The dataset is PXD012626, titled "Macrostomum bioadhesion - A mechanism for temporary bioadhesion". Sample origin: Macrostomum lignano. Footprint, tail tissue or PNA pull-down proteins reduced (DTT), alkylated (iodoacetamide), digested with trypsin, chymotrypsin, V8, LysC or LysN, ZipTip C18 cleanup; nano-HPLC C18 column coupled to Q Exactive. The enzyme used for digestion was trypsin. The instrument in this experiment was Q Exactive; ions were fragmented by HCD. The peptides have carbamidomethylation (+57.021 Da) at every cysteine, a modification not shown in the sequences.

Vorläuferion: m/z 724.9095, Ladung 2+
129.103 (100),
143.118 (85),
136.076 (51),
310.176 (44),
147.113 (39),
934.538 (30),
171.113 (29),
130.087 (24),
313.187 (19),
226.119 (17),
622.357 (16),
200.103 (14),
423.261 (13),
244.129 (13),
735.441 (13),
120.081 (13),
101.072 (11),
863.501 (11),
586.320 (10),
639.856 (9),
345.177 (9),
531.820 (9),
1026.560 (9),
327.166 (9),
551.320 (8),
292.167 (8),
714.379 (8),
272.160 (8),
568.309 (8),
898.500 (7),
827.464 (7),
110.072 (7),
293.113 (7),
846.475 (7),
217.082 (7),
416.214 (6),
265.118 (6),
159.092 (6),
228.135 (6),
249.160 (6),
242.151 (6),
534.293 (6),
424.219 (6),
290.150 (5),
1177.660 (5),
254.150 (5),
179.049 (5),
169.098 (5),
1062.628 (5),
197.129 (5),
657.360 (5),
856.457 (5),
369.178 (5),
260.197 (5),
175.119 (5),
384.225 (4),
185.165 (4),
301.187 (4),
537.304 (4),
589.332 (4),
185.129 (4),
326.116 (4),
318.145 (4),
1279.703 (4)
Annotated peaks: 147.113: y1+ +K | 310.176: y2+ +Y | 423.261: y3+ +L | 551.320: y4+ +Q | 622.357: y5+ +A | 735.441: y6+ +L | 863.501: y7+ +Q | 934.538: y8+ +A | 1062.628: y9+ +K | 531.820: y9++ | 1177.660: y10+ +D | 589.332: y10++ | 639.856: y11++ +T | 171.113: b2+ +GI | 272.160: b3+ +T | 586.320: b6+ +DKA | 714.379: b7+ +Q | 827.464: b8+ +L | 898.500: b9+ +A | 1026.560: b10+ +Q | 129.103: y1-H2O+ | 130.087: y1-NH3+ | 292.167: y2-H2O+ | 534.293: y4-NH3+ | 846.475: y7-NH3+ | 254.150: b3-H2O+ | 369.178: b4-H2O+ | 568.309: b6-H2O+ | 143.118: a2+ | 185.129: int(LA) | 200.103: int(AQ) | 217.082: int(TD) | 242.151: int(QL) | 244.129: int(DK) | 313.187: int(AQL) | 327.166: int(TDK-H2O) | 345.177: int(TDK) | 384.225: int(AQLA) | 416.214: int(TDKA) | 101.072: immonium Q | 136.076: immonium Y
Assignment: GITDKAQLAQLYK
Confidence: 99%
Mods: none
Formula: C65H109N17O20
Error: +0.7 ppm
Explained intensity: 83%
Bonds covered: 11 of 12
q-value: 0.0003
Neutral mass: 1447.804 Da
Order not fixed by the main ion series: G1-I2